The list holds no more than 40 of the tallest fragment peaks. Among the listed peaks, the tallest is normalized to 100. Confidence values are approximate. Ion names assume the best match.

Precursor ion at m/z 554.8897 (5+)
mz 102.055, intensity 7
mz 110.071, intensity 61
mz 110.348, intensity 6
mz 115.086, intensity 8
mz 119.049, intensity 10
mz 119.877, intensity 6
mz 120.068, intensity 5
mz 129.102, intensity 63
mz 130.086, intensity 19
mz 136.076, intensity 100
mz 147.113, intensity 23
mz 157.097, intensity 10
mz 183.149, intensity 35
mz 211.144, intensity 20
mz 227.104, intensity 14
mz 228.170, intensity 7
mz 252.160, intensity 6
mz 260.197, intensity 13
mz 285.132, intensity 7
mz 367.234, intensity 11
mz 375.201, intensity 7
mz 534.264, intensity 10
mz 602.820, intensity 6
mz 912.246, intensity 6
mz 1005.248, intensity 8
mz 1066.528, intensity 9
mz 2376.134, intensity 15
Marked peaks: 147.11 is y1 +K | 260.20 is y2 +L | 1066.53 is y9 | 129.10 is y1-H2O | 130.09 is y1-NH3 | 157.10 is internal GV | 183.15 is internal PI-CO | 211.14 is internal PI | 227.10 is internal PE | 285.13 is internal FH | 375.20 is internal VQF | 534.26 is internal PEVAH | 102.06 is immonium E | 110.07 is immonium H | 136.08 is immonium Y
Possible peptides:
1) TKPIYGVQFHPEVAHTEYGNEILK	60%

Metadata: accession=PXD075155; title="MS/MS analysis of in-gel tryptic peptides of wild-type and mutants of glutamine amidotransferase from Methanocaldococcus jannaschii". The sample was prepared from Methanocaldococcus jannaschii. The proteins had been digested by trypsin. The data come from Q Exactive HF.